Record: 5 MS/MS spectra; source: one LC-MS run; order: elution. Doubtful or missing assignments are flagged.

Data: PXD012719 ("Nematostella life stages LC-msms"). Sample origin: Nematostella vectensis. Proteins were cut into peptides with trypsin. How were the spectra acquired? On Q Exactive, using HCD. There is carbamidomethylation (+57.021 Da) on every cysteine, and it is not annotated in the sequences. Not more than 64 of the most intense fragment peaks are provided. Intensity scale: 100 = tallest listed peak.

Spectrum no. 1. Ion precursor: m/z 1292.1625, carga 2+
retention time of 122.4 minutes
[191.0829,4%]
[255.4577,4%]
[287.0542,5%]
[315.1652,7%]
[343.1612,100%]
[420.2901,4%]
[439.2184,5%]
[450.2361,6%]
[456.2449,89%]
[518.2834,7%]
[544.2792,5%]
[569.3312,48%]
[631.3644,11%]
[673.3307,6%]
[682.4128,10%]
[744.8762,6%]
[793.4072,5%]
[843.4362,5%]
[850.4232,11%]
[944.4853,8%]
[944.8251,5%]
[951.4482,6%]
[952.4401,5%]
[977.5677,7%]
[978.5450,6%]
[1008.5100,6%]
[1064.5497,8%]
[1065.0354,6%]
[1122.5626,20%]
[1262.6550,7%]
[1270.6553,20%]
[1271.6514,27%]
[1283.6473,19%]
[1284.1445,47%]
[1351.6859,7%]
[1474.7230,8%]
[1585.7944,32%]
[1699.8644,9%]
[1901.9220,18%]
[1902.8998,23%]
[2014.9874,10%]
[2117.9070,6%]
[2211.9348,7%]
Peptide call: (+43.01)-ADLLIISDNPHQMDAFKLEEIK
Certainty: 0.85
Fragment matches:
[191.0829,4%] "?"
[255.4577,4%] "?"
[287.0542,5%] "?"
[315.1652,7%] "a3"
[343.1612,100%] "b3"
[420.2901,4%] "?"
[439.2184,5%] "?"
[450.2361,6%] "?"
[456.2449,89%] "b4"
[518.2834,7%] "y4"
[544.2792,5%] "?"
[569.3312,48%] "b5"
[631.3644,11%] "y5"
[673.3307,6%] "?"
[682.4128,10%] "b6"
[744.8762,6%] "y12²⁺"
[793.4072,5%] "y13²⁺"
[843.4362,5%] "?"
[850.4232,11%] "y14²⁺"
[944.4853,8%] "?"
[944.8251,5%] "?"
[951.4482,6%] "y16²⁺"
[952.4401,5%] "?"
[977.5677,7%] "y8"
[978.5450,6%] "?"
[1008.5100,6%] "?"
[1064.5497,8%] "y18²⁺"
[1065.0354,6%] "?"
[1122.5626,20%] "?"
[1262.6550,7%] "?"
[1270.6553,20%] "?"
[1271.6514,27%] "?"
[1283.6473,19%] "parent-NH3²⁺"
[1284.1445,47%] "parent-NH3²⁺ M+1"
[1351.6859,7%] "y11"
[1474.7230,8%] "b13-NH3"
[1585.7944,32%] "y13"
[1699.8644,9%] "y14"
[1901.9220,18%] "y16"
[1902.8998,23%] "?"
[2014.9874,10%] "y17"
[2117.9070,6%] "?"
[2211.9348,7%] "?"

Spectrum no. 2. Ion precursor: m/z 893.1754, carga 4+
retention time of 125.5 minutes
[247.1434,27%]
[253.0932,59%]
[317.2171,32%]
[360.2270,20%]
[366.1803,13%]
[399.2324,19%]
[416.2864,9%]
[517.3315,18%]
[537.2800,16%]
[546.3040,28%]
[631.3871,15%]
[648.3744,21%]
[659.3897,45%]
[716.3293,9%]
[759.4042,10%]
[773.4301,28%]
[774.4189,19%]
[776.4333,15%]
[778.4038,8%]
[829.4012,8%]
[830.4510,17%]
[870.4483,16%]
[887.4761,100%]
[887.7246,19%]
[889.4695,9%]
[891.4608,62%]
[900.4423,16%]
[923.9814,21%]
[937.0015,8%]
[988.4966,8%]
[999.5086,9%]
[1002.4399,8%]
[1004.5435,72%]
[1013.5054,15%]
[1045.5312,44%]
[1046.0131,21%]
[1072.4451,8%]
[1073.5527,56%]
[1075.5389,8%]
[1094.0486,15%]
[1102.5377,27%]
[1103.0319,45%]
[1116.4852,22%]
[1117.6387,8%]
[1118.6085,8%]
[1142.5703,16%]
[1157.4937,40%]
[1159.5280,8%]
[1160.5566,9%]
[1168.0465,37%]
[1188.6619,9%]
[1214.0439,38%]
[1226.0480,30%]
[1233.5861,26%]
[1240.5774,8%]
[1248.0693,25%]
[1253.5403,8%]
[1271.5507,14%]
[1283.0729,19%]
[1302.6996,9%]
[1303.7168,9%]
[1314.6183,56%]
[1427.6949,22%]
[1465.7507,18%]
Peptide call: RLEFINGGWCMNDEAATHYNAIIDQMTVGLK selected as M+2
Certainty: 0.90
Fragment matches:
[247.1434,27%] "?"
[253.0932,59%] "?"
[317.2171,32%] "y3"
[360.2270,20%] "?"
[366.1803,13%] "?"
[399.2324,19%] "b3"
[416.2864,9%] "y4"
[517.3315,18%] "y5"
[537.2800,16%] "b9²⁺"
[546.3040,28%] "b4"
[631.3871,15%] "?"
[648.3744,21%] "y6"
[659.3897,45%] "b5"
[716.3293,9%] "?"
[759.4042,10%] "y7-NH3"
[773.4301,28%] "b6"
[774.4189,19%] "?"
[776.4333,15%] "y7"
[778.4038,8%] "?"
[829.4012,8%] "?"
[830.4510,17%] "b7"
[870.4483,16%] "b8-NH3"
[887.4761,100%] "b8"
[887.7246,19%] "?"
[889.4695,9%] "?"
[891.4608,62%] "y8"
[900.4423,16%] "?"
[923.9814,21%] "?"
[937.0015,8%] "?"
[988.4966,8%] "?"
[999.5086,9%] "?"
[1002.4399,8%] "?"
[1004.5435,72%] "y9"
[1013.5054,15%] "?"
[1045.5312,44%] "y19²⁺"
[1046.0131,21%] "?"
[1072.4451,8%] "?"
[1073.5527,56%] "b9"
[1075.5389,8%] "?"
[1094.0486,15%] "?"
[1102.5377,27%] "y20²⁺"
[1103.0319,45%] "y20²⁺ M+1"
[1116.4852,22%] "?"
[1117.6387,8%] "y10"
[1118.6085,8%] "?"
[1142.5703,16%] "?"
[1157.4937,40%] "?"
[1159.5280,8%] "y21-NH3²⁺"
[1160.5566,9%] "?"
[1168.0465,37%] "y21²⁺"
[1188.6619,9%] "y11"
[1214.0439,38%] "?"
[1226.0480,30%] "b21²⁺"
[1233.5861,26%] "b10"
[1240.5774,8%] "?"
[1248.0693,25%] "y22²⁺"
[1253.5403,8%] "?"
[1271.5507,14%] "?"
[1283.0729,19%] "?"
[1302.6996,9%] "y12"
[1303.7168,9%] "?"
[1314.6183,56%] "?"
[1427.6949,22%] "?"
[1465.7507,18%] "y13"

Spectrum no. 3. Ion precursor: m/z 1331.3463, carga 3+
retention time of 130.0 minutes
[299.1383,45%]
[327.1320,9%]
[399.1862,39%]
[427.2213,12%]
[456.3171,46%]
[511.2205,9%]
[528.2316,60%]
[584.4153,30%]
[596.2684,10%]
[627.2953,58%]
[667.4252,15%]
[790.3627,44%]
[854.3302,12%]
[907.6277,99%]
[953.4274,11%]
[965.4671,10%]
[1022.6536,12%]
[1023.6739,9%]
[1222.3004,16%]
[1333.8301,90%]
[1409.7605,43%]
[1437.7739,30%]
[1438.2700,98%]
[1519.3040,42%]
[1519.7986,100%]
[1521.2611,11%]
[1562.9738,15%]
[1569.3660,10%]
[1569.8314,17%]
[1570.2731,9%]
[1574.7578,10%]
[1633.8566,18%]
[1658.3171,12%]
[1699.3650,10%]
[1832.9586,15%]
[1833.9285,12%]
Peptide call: YYPTAEEVYGPDVETLVQEEDTQPLTDPIIKPVLK selected as M+2
Certainty: 0.55
Other possibilities: YYPTAEEVYGPDVETLVQ(+0.98)EEDTQPLTDPIIKPVLK selected as M+1, 0.25; YYPTAEEVYGPDVETLVQEEDTQ(+0.98)PLTDPIIKPVLK selected as M+1, 0.10
The extra dalton could be deamidation or an isotope peak.
Fragment matches, assuming the first:
[299.1383,45%] "a2"
[327.1320,9%] "b2"
[399.1862,39%] "int(PTAE)"
[427.2213,12%] "int(PLTD)"
[456.3171,46%] "y4"
[511.2205,9%] "?"
[528.2316,60%] "int(PTAEE)"
[584.4153,30%] "y5"
[596.2684,10%] "b5"
[627.2953,58%] "int(PTAEEV)"
[667.4252,15%] "y12²⁺"
[790.3627,44%] "?"
[854.3302,12%] "?"
[907.6277,99%] "y8"
[953.4274,11%] "b8"
[965.4671,10%] "?"
[1022.6536,12%] "y9"
[1023.6739,9%] "?"
[1222.3004,16%] "?"
[1333.8301,90%] "y12"
[1409.7605,43%] "?"
[1437.7739,30%] "y26²⁺"
[1438.2700,98%] "y26²⁺ M+1"
[1519.3040,42%] "y27²⁺"
[1519.7986,100%] "y27²⁺ M+1"
[1521.2611,11%] "?"
[1562.9738,15%] "y14"
[1569.3660,10%] "?"
[1569.8314,17%] "?"
[1570.2731,9%] "?"
[1574.7578,10%] "?"
[1633.8566,18%] "?"
[1658.3171,12%] "?"
[1699.3650,10%] "?"
[1832.9586,15%] "?"
[1833.9285,12%] "?"

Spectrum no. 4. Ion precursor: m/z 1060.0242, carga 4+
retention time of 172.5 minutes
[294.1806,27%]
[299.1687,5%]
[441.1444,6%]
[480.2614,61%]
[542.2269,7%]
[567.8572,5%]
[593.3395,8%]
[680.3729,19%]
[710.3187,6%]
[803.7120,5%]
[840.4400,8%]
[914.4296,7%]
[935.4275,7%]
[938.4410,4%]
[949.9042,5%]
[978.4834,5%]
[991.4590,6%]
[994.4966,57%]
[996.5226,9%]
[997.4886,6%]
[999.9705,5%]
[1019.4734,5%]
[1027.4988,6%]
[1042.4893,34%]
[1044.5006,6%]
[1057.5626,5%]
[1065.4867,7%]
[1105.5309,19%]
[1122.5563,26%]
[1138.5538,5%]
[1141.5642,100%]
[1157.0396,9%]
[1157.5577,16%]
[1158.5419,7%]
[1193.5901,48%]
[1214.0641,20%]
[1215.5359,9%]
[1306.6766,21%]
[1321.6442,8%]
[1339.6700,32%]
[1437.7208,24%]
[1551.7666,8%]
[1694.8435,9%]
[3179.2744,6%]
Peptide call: DSVYAQLHQVPTPDMSVEMLNALGSIMLAQGQESIWFK selected as M+3
Certainty: 0.90
Fragment matches:
[294.1806,27%] "y2"
[299.1687,5%] "int(LNA)"
[441.1444,6%] "?"
[480.2614,61%] "y3"
[542.2269,7%] "int(PTPDM)"
[567.8572,5%] "?"
[593.3395,8%] "y4"
[680.3729,19%] "y5"
[710.3187,6%] "?"
[803.7120,5%] "?"
[840.4400,8%] "?"
[914.4296,7%] "b8"
[935.4275,7%] "?"
[938.4410,4%] "?"
[949.9042,5%] "?"
[978.4834,5%] "?"
[991.4590,6%] "?"
[994.4966,57%] "y8"
[996.5226,9%] "?"
[997.4886,6%] "?"
[999.9705,5%] "?"
[1019.4734,5%] "?"
[1027.4988,6%] "?"
[1042.4893,34%] "b9"
[1044.5006,6%] "?"
[1057.5626,5%] "?"
[1065.4867,7%] "?"
[1105.5309,19%] "y9-NH3"
[1122.5563,26%] "y9"
[1138.5538,5%] "?"
[1141.5642,100%] "b10"
[1157.0396,9%] "?"
[1157.5577,16%] "?"
[1158.5419,7%] "?"
[1193.5901,48%] "y10"
[1214.0641,20%] "b22²⁺"
[1215.5359,9%] "?"
[1306.6766,21%] "y11"
[1321.6442,8%] "b12-H2O"
[1339.6700,32%] "b12"
[1437.7208,24%] "y12"
[1551.7666,8%] "b14"
[1694.8435,9%] "y15"
[3179.2744,6%] "?"

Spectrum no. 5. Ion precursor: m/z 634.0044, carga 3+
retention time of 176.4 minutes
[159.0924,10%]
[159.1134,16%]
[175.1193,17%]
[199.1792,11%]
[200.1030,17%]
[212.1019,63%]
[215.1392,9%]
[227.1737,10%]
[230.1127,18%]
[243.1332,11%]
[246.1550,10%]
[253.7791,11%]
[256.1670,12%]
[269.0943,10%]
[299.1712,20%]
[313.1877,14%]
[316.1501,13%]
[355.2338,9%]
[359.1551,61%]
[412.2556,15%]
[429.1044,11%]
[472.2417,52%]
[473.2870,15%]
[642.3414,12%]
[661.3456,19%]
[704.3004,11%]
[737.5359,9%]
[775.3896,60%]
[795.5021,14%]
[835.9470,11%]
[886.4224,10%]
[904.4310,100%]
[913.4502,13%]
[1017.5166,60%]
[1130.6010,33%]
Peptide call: (+43.01)-SVEIVAQLIENGMNIAR
Certainty: 0.90
Fragment matches:
[159.0924,10%] "?"
[159.1134,16%] "?"
[175.1193,17%] "y1"
[199.1792,11%] "int(LI-CO)"
[200.1030,17%] "int(AQ)"
[212.1019,63%] "b2-H2O"
[215.1392,9%] "int(EI-CO)"
[227.1737,10%] "int(LI)"
[230.1127,18%] "b2"
[243.1332,11%] "int(EI)"
[246.1550,10%] "y2"
[253.7791,11%] "?"
[256.1670,12%] "?"
[269.0943,10%] "?"
[299.1712,20%] "int(VAQ)"
[313.1877,14%] "int(AQL)"
[316.1501,13%] "?"
[355.2338,9%] "int(QLI)"
[359.1551,61%] "b3"
[412.2556,15%] "int(IVAQ)"
[429.1044,11%] "?"
[472.2417,52%] "b4"
[473.2870,15%] "y4"
[642.3414,12%] "b6"
[661.3456,19%] "y6"
[704.3004,11%] "?"
[737.5359,9%] "?"
[775.3896,60%] "y7"
[795.5021,14%] "?"
[835.9470,11%] "y15²⁺"
[886.4224,10%] "y8-H2O"
[904.4310,100%] "y8"
[913.4502,13%] "?"
[1017.5166,60%] "y9"
[1130.6010,33%] "y10"